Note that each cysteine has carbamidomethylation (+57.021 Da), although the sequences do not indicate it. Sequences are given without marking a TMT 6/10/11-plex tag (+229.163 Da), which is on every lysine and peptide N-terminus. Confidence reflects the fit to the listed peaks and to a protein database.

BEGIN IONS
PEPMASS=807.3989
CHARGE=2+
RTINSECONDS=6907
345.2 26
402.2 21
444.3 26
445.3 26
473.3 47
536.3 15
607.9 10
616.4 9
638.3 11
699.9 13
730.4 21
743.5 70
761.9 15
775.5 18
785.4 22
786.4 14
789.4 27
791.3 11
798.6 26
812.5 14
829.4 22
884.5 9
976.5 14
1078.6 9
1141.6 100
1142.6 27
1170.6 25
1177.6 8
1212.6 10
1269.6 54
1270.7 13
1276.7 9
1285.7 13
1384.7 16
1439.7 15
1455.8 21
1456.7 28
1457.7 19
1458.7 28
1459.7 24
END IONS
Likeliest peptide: DGAPCVFGGSVYR - firm
Modified residues: only the fixed ones; Calculated monoisotopic mass: 1612.7871 Da; Explained intensity: 52%; Backbone bonds with an ion: 9 of 12; Source protein: CCN family member 2 (Ccn2, P29268); Order taken from the database: P4-C5, G8-S10
What each peak is: 1141.6: y10+, 1269.6: y12+, 473.3: b3+, 1142.6: y10+ M+1, 798.6: precursor-H2O++, 345.2: b1+, 829.4: b6+, 785.4: y7+, 402.2: b2+, 730.4: b5+, 1439.7: b12+, 786.4: y7+ M+1, 976.5: b7+, 1270.7: y12+ M+1, 638.3: y6+, 1212.6: y11+, 884.5: y8+, 1276.7: b11+, 1177.6: b10+

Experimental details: The specimen is from Mus musculus. The proteins had been digested by trypsin. Instrument = Orbitrap Fusion Lumos; fragmentation = CID. Fragment tolerance: 0.5 m/z.